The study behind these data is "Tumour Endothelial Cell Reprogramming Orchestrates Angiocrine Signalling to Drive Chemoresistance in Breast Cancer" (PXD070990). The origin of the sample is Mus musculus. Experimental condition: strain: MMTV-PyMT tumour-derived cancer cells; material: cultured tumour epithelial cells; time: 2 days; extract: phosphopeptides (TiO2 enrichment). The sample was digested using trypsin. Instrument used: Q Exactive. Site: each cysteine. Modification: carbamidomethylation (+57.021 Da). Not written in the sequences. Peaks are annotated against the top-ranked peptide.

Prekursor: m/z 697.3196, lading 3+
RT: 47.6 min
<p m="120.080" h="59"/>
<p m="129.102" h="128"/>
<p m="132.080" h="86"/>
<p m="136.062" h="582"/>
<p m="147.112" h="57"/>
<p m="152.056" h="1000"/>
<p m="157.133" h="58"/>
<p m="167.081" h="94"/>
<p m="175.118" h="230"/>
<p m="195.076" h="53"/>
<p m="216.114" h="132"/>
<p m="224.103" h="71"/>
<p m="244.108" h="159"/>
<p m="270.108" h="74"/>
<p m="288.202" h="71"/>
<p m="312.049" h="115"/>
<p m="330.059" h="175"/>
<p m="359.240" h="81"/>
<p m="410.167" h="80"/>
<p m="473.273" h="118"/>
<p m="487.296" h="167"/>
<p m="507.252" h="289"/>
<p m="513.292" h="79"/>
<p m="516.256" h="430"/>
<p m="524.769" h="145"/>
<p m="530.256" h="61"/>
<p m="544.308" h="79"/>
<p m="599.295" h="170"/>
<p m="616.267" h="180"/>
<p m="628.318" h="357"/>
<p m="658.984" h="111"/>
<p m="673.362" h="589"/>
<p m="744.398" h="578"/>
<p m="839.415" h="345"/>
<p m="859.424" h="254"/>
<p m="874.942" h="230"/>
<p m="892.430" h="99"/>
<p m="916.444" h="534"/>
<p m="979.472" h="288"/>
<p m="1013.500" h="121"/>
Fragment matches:
y1	175.118
a2	216.114
b2	244.108
internal-PGD	270.108
y2	288.202
y3	359.240
y4	487.296
y10++	507.252
b4	513.292
b11++	616.267
b5	628.318
y6	673.362
y7	744.398
b7	839.415
y8	859.424
y17-H3PO4++	874.942
y9	916.444
b9-H3PO4	979.472
y10	1013.500
Candidates, best first: {"GWLRDPNAS(+79.97)PGDAGEQAIR": "high"}
Calculated monoisotopic mass: 2088.9378 Da
Precursor error: -0.4 ppm
Bond coverage: 13 of 18
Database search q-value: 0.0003
Residues whose order the peaks leave open: G1-W2, L3-R4, P6-N7, A8-S9, G14-E15